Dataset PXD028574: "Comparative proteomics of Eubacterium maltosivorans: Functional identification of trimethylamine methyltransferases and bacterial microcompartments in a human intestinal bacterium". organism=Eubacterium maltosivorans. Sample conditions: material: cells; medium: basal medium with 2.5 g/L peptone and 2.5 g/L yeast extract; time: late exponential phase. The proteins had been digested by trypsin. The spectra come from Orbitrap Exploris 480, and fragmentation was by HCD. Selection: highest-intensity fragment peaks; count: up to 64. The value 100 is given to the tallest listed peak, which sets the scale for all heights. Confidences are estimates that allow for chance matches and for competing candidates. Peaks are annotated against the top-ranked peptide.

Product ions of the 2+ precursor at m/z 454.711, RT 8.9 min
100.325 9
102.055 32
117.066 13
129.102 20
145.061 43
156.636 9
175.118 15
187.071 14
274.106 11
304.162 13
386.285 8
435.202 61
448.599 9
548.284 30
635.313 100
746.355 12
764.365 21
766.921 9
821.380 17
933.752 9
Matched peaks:
- 635.313: y5
- 435.202: y3
- 145.061: b2
- 102.055: Imm-E
- 548.284: y4
- 764.365: y6
- 821.380: y7
- 175.118: y1
- 187.071: internal-GE
- 117.066: a2
- 304.162: y2
- 746.355: y6-H2O
- 274.106: b3
Putative peptide: SGESIMER (99%)
Formula: C35H61N11O15S | Monoisotopic mass: 907.4069 Da | Cleavages seen: 7 of 7 | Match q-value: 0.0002 | Protein's organism: Eubacterium maltosivorans